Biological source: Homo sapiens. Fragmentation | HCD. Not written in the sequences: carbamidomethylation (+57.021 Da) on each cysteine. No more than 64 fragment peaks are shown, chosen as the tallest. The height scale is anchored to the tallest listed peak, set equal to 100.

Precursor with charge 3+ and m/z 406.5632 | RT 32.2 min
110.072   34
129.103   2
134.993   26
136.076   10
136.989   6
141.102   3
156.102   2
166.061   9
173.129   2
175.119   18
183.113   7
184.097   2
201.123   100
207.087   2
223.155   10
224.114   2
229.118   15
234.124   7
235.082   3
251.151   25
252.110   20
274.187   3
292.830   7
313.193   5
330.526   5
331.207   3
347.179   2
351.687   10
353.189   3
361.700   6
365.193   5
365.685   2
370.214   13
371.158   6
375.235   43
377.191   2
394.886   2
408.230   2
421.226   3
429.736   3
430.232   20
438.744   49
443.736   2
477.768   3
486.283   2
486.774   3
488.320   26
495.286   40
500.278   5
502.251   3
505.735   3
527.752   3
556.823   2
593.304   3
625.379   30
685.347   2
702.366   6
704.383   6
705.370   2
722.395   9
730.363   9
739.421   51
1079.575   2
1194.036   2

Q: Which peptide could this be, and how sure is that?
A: DLLHNHLTVR
P(correct): 99%

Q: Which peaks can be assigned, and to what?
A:
110.072: imm. H
175.119: y1
201.123: a2
223.155: internal LH-CO
224.114: internal HN-CO
229.118: b2
251.151: internal LH
252.110: internal HN
274.187: y2
292.830: y7(3+)
313.193: y5(2+)
330.526: y8(3+)
361.700: y6-NH3(2+)
365.193: internal LHN
365.685: b6(2+)
370.214: y6(2+)
375.235: y3
429.736: y7-H2O(2+)
430.232: y7-NH3(2+)
438.744: y7(2+)
486.283: y8-H2O(2+)
486.774: y8-NH3(2+)
488.320: y4
495.286: y8(2+)
502.251: internal LHNH
593.304: b5
625.379: y5
702.366: a6
722.395: y6-NH3
730.363: b6
739.421: y6